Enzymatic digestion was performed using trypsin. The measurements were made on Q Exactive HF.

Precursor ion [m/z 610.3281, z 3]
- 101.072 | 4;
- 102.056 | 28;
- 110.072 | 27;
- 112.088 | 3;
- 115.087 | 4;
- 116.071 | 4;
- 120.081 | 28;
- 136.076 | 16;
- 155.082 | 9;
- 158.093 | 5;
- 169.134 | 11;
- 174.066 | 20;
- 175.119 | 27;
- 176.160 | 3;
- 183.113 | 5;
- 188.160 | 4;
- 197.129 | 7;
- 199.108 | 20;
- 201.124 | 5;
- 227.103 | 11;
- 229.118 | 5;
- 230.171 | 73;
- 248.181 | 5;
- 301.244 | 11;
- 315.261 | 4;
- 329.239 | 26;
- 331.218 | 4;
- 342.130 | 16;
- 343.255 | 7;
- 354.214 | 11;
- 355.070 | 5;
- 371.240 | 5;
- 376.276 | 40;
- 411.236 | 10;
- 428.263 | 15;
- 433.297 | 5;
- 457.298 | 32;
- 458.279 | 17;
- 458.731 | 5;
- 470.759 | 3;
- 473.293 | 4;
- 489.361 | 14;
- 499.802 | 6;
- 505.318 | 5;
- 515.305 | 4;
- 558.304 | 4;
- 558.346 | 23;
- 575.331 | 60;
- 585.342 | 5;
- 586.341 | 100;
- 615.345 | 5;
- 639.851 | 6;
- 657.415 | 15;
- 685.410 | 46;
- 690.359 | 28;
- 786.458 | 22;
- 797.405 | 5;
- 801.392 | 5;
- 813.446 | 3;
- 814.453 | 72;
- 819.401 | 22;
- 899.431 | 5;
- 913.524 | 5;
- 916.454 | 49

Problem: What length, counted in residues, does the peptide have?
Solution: Length: 14 residues.

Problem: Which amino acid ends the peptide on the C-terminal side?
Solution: Arginine, written R.

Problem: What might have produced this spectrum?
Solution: [+229.1629]-VQEVEVPEDFGPVR (confident)

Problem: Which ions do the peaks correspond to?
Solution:
586.341: b3
230.171: cleaved tag
814.453: b5
575.331: y5
916.454: y8
685.410: b4
457.298: b2
120.081: imm. F
690.359: y6
102.056: imm. E
175.119: y1
329.239: b1
558.346: a3
819.401: y7
786.458: a5
199.108: int. PE-CO
342.130: int. PED
428.263: y4
657.415: a4
227.103: int. PE
354.214: y3-NH3
169.134: int. VP-CO
301.244: a1
411.236: y4-NH3
155.082: int. GP
197.129: int. VP
458.731: y8^2+
158.093: y1-NH3
201.124: int. EV-CO
899.431: y8-NH3
913.524: b6
371.240: y3
801.392: y7-H2O
229.118: int. EV
558.304: y5-NH3
101.072: imm. Q
112.088: imm. R-NH3

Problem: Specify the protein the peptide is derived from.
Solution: Echinoderm microtubule-associated protein-like 2 (Eml2, Q7TNG5), residues 328 to 341.

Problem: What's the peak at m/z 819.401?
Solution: Ion y7 is the peak at m/z 819.401: the last 7 residues (EDFGPVR), charge 1+.

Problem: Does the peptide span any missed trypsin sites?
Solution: None were missed.